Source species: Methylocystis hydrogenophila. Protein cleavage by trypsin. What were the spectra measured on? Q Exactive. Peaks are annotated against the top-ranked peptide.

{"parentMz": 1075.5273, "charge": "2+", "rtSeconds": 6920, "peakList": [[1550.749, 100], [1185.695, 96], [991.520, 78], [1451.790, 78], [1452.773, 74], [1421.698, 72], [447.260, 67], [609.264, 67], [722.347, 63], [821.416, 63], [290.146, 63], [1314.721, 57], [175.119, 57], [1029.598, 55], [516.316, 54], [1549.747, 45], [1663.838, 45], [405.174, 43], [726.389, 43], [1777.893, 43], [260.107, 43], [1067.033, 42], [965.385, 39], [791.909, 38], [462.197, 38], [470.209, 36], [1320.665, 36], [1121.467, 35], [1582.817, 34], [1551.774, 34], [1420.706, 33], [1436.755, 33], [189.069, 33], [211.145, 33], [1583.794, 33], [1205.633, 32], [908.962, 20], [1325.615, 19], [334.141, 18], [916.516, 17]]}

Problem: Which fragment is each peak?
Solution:
175.119 → y(1)+
189.069 → b(2)+
260.107 → b(3)+
290.146 → y(2)+
405.174 → y(3)+
462.197 → y(4)+
470.209 → b(5)-NH3+
609.264 → y(5)+
722.347 → y(6)+
821.416 → y(7)+
991.520 → y(9)+
1205.633 → y(11)+
1320.665 → y(12)+
1421.698 → y(13)+
1550.749 → y(14)+
1663.838 → y(15)+

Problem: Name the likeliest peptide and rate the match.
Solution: GMALNLETDN(+0.98)VGIVIFGDDR
Match confidence: 95%

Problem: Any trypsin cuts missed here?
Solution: The peptide contains none.

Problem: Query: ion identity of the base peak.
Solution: The ion observed at m/z 1550.749 is y(14)+. It represents the last 14 residues (ETDNVGIVIFGDDR), charge 1+.